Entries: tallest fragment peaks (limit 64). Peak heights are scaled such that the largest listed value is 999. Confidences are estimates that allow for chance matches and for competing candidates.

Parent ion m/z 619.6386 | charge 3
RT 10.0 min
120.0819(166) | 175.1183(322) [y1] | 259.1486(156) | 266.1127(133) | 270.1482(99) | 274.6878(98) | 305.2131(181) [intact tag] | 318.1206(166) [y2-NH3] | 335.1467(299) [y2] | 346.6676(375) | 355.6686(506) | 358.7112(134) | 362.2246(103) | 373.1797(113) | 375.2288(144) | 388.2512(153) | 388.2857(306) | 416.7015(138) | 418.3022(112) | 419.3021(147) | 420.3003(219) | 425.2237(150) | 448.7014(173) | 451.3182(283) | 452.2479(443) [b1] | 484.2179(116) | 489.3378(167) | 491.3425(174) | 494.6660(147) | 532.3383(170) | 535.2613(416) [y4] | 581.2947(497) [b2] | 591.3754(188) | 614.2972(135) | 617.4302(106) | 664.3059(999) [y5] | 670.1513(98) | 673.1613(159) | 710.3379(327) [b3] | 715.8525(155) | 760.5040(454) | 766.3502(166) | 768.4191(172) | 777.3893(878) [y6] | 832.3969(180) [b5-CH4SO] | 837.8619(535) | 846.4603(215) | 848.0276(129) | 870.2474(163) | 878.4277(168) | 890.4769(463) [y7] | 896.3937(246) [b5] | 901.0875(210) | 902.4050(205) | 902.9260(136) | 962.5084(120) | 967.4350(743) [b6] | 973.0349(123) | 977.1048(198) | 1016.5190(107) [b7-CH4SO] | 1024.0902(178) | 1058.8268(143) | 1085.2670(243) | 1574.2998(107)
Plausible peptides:
* (tmtpro)-M(ox)EEADALIESLC(cam)R, 0.99
Mods: a TMTpro tag on the N-terminus, oxidation on M1 and carbamidomethylation on C12
Formula: C70[13C]7H130N18[15N]2O28S2
Intensity explained: 41%
Taxon: Homo sapiens
Neutral mass: 1855.894 Da
Residues the ladder does not order: A4-D5, S10-L11

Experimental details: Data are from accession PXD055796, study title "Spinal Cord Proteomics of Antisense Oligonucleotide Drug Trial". Sample: Homo sapiens. The sample: run type: fraction series; material: spinal cord tissue; extract: high-pH reversed-phase peptide fraction; fraction: 60. The proteins underwent trypsin digestion. Peptides were fragmented with HCD and the spectra were recorded on Orbitrap Astral.